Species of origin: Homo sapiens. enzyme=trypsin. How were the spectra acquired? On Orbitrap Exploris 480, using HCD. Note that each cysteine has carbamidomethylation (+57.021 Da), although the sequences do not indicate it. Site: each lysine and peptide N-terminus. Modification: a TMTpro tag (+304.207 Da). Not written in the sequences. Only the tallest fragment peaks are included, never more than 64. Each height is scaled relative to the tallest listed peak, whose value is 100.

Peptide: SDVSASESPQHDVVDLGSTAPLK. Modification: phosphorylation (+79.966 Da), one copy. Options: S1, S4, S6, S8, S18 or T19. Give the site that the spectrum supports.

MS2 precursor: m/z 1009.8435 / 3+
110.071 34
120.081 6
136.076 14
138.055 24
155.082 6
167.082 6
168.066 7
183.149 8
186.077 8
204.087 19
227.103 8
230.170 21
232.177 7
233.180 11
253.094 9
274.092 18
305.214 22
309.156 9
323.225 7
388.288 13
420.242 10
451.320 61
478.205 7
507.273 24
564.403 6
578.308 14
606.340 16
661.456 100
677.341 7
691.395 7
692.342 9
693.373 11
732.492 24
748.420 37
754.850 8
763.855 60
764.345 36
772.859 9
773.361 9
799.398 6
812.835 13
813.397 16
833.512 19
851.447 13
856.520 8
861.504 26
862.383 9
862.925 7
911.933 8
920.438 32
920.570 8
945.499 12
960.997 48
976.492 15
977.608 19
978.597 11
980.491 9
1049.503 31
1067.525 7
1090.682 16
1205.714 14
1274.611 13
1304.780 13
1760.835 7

Agreement with b6 at 851.447 and b7 at 980.491 is found for S8 but not for S6. Take b4 at 693.373, b6 at 851.447 and b7 at 980.491: this evidence fits S8 and not S4. There is a fit between b2 at 507.273, b3 at 606.340 and b6 at 851.447 and S8, and none between b2 at 507.273, b3 at 606.340 and b6 at 851.447 and S1. Localized to S8: SDVSASES(ph)PQHDVVDLGSTAPLK.

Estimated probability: 0.99
Matched peaks: 661.456 (y3), 451.320 (y1), 763.855 (b12-H3PO4²⁺), 110.071 (imm. H), 920.438 (b15-H3PO4²⁺), 1049.503 (b8-H3PO4), 732.492 (y4), 507.273 (b2), 305.214 (whole tag), 977.608 (y7), 1090.682 (y8), 813.397 (b13-H3PO4²⁺), 606.340 (b3), 1205.714 (y9), 851.447 (b6), 1274.611 (b10-H3PO4), 812.835 (b12²⁺), 1304.780 (y10), 693.373 (b4), 980.491 (b7), 862.383 (b13²⁺), 253.094 (internal HD), 920.570 (y6), 862.925 (b14-H3PO4²⁺), 478.205 (internal PQHD), 564.403 (y2)